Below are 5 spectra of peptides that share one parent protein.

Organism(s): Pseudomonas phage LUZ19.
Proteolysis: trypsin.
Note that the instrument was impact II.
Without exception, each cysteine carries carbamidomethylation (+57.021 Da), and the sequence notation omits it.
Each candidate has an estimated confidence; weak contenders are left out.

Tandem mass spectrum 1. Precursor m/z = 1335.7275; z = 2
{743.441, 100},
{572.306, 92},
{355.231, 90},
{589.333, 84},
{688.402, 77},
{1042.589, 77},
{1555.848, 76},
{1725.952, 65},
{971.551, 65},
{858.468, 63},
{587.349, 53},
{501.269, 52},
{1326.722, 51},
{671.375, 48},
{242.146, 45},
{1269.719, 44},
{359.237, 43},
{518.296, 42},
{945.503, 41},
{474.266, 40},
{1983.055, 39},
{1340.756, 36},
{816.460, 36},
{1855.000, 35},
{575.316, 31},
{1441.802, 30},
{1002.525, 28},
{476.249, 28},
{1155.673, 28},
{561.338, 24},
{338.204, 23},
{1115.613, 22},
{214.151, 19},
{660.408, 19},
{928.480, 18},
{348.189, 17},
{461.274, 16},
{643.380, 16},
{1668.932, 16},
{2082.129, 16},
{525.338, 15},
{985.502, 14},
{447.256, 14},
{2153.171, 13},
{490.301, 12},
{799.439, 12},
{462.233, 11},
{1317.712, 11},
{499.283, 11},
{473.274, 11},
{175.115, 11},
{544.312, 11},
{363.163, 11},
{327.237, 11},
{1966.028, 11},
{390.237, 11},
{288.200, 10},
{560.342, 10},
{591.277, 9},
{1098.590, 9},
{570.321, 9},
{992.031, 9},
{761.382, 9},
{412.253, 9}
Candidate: QLLYAVQEGINTANLALDGVLDAIR [very strong]
Peak assignments: 743.441 = y7, 572.306 = b5-17, 355.231 = b3, 589.333 = b5, 688.402 = b6, 1042.589 = y10, 1555.848 = y15, 1725.952 = y17, 971.551 = y9, 858.468 = y8, 587.349 = y5, 501.269 = b4-17, 1326.722 = parent-18(2+), 671.375 = b6-17, 242.146 = b2, 1269.719 = y12, 359.237 = y3, 518.296 = b4, 945.503 = b8, 474.266 = y4, 1983.055 = y19, 1340.756 = y13, 816.460 = b7, 1855.000 = y18, 1441.802 = y14, 1002.525 = b9, 1155.673 = y11, 561.338 = a5, 338.204 = b3-17, 1115.613 = b10, 214.151 = a2, 660.408 = a6, 928.480 = b8-17, 348.189 = int LYA, 461.274 = int LLYA, 1668.932 = y16, 2082.129 = y20, 985.502 = b9-17, 2153.171 = y21, 490.301 = a4, 799.439 = b7-17, 462.233 = int YAVQ, 327.237 = a3, 1966.028 = y19-17, 390.237 = int LLY, 288.200 = y2, 1098.590 = b10-17, 570.321 = y5-17, 992.031 = y19(2+), 412.253 = int NLAL

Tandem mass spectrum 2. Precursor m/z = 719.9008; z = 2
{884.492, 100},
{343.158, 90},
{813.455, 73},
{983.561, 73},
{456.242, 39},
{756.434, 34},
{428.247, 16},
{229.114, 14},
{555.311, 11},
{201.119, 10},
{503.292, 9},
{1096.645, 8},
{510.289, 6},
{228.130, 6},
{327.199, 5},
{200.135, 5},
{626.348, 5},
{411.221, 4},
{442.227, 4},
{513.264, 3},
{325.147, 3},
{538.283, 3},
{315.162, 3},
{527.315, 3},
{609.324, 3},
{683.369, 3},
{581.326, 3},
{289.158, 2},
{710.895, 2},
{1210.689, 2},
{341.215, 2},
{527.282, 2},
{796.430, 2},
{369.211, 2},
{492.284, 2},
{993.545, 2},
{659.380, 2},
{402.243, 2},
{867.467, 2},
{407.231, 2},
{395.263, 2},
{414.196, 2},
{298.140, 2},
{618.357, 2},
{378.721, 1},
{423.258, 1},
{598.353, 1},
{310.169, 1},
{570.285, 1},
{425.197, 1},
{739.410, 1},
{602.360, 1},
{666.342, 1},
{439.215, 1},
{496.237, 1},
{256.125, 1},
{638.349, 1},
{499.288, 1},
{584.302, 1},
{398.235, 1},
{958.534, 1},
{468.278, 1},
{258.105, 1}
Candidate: DLNIVAGPGVTINR [very strong]
Peak assignments: 884.492 = y9, 343.158 = b3, 813.455 = y8, 983.561 = y10, 456.242 = b4, 756.434 = y7, 428.247 = a4, 229.114 = b2, 555.311 = b5, 503.292 = y4, 1096.645 = y11, 327.199 = int NIV, 626.348 = b6, 325.147 = b3-18, 538.283 = b5-17, 315.162 = a3, 527.315 = a5, 609.324 = b6-17, 683.369 = b7, 289.158 = y2, 710.895 = parent-18(2+), 1210.689 = y12, 341.215 = int LNI, 796.430 = y8-17, 492.284 = y10(2+), 659.380 = y6, 402.243 = y3, 867.467 = y9-17, 407.231 = y8(2+), 378.721 = y7(2+), 598.353 = a6, 739.410 = y7-17, 602.360 = y5, 666.342 = b7-17, 439.215 = b4-17, 398.235 = int NIVA, 468.278 = int PGVTI

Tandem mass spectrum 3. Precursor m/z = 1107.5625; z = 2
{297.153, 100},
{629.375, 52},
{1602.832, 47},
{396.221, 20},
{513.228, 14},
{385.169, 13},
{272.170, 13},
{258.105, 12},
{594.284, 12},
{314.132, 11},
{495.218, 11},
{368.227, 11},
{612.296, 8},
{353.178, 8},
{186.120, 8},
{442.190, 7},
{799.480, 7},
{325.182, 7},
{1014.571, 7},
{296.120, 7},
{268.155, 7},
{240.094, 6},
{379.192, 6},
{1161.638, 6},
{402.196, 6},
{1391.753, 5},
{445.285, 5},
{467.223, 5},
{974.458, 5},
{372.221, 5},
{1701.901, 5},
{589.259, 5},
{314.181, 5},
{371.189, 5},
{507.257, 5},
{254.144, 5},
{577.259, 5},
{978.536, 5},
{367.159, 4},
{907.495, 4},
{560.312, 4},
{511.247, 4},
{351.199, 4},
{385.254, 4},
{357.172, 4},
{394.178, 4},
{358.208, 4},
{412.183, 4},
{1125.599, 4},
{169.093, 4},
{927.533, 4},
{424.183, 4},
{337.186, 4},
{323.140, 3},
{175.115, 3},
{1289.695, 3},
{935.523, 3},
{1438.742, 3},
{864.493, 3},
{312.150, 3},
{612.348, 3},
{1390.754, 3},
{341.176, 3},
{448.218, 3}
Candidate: DTPAQVPDTQFSQGIPFLPR [very strong]
Peak assignments: 297.153 = int PAQ, 629.375 = y5, 1602.832 = y14, 396.221 = int PAQV, 513.228 = b5, 385.169 = b4, 272.170 = y2, 594.284 = b6-18, 314.132 = b3, 495.218 = b5-18, 368.227 = y3-17, 612.296 = b6, 442.190 = int PDTQ, 799.480 = y7, 1014.571 = y9, 296.120 = b3-18, 1161.638 = y10, 1701.901 = y15, 589.259 = int PDTQF, 367.159 = b4-18, 385.254 = y3, 357.172 = a4, 358.208 = int IPF, 927.533 = y8, 1289.695 = y11, 612.348 = y5-17, 1390.754 = y12

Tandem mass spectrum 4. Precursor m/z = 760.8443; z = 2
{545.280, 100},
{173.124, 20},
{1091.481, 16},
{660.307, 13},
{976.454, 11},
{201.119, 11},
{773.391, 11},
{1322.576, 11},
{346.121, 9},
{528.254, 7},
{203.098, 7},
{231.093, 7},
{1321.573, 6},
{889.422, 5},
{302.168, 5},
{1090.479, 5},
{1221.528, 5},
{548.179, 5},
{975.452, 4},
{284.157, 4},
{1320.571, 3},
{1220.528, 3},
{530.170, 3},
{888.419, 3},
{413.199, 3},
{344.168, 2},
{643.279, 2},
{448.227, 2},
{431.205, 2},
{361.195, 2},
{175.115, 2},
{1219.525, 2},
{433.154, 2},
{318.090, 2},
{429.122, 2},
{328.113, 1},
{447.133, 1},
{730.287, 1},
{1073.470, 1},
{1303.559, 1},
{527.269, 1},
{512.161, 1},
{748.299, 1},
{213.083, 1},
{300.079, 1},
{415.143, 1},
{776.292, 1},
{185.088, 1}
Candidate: TVTEDSDIDPSWR [very strong]
Peak assignments: 545.280 = y4, 660.307 = y5, 773.391 = y6, 346.121 = int TED, 528.254 = y4-17, 302.168 = b3, 1090.479 = y9, 975.452 = y8, 284.157 = b3-18, 1320.571 = y11, 888.419 = y7, 413.199 = b4-18, 344.168 = y2-17, 643.279 = y5-17, 448.227 = y3, 431.205 = b4, 361.195 = y2, 1219.525 = y10, 433.154 = int TEDS, 318.090 = int DSD, 328.113 = int TED-18, 447.133 = int EDSD, 730.287 = b7-18, 1073.470 = b10, 1303.559 = y11-17, 527.269 = y4-18, 748.299 = b7, 300.079 = int DSD-18

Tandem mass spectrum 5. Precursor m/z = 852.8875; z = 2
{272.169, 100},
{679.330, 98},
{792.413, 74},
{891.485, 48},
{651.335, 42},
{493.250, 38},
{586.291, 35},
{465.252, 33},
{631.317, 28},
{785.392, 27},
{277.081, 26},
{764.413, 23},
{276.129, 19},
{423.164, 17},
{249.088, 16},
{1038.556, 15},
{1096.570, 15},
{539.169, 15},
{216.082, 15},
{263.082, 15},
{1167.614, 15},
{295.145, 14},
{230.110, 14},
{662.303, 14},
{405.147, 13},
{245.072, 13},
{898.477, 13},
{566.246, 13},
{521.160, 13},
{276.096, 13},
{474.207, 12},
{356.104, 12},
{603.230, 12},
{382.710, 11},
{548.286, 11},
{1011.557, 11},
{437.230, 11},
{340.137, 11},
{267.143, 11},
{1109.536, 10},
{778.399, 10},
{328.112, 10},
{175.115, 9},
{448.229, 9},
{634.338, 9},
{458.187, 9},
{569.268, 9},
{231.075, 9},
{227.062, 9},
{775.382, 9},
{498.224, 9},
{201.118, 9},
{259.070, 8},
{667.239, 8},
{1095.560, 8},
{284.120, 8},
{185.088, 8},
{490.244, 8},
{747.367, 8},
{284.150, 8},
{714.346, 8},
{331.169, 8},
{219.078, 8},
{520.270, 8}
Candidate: LGANHWIVFGAM[Oxidation]EDE [very strong]
Peak assignments: 679.330 = b6, 792.413 = b7, 891.485 = b8, 651.335 = a6, 493.250 = b5, 1038.556 = b9, 539.169 = y4, 263.082 = y2, 662.303 = b6-17, 245.072 = y2-18, 521.160 = y4-18, 548.286 = b10(2+), 437.230 = int HWI, 775.382 = b7-17, 1095.560 = b10

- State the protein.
  Phage particle protein (gp38, A9J7C7).

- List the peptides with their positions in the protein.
  DTPAQVPDTQFSQGIPFLPR (69-88), QLLYAVQEGINTANLALDGVLDAIR (96-120), TVTEDSDIDPSWR (151-163), DLNIVAGPGVTINR (204-217), LGANHWIVFGAMEDE (237-251).

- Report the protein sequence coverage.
  35% coverage, from 87 of 251 residues.